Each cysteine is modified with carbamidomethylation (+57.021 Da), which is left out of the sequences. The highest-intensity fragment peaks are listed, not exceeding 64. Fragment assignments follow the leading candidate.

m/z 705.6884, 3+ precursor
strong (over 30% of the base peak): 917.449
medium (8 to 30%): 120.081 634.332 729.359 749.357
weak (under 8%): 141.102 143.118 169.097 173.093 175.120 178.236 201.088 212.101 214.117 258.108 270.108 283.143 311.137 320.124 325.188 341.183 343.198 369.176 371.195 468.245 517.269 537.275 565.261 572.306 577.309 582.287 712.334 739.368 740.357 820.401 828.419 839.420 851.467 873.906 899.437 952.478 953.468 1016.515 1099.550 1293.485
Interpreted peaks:
mz,ion
175.120,y1 +R
577.309,y5
634.332,y6 +G
749.357,y7 +D
820.401,y8 +A
917.449,y9 +P
1016.515,y10 +V
582.287,y11++ +F
201.088,b2 +EA
258.108,b3 +G
371.195,b4 +I
468.245,b5 +P
739.368,b8 +DGV
952.478,b10 +VN
1099.550,b11 +F
899.437,y9-H2O
565.261,b6-H2O
173.093,a2
343.198,a4
141.102,internal PA-CO
169.097,internal PA
214.117,internal VN
270.108,internal PDG
369.176,internal PDGV
120.081,imm F
Best match: EAGIPDGVVNFVPADGPTFGR - 0.95
Modified residues: none
Monoisotopic mass: 2114.0433 Da
Matched intensity: 81%
Cleavages seen: 13 of 20
Measured neutral mass: 2114.043 Da
Order not shown by the fragments: E1-A2, D6-V8, V9-N10, P17-G20

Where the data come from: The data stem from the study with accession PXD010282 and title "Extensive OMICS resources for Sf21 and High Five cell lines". Organisms in this study: Spodoptera frugiperda and Trichoplusia ni. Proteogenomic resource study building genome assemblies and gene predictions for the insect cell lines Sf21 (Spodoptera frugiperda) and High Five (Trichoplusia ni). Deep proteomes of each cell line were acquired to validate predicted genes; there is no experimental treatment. Sample conditions: strain: High Five; material: cells; extract: tryptic peptides, high pH reversed-phase prefractionated; method: MaxQuant Andromeda peak list, HCD FTMS. enzyme=trypsin. Processing: isotope clusters collapsed and converted to charge 1; other peaks left as measured.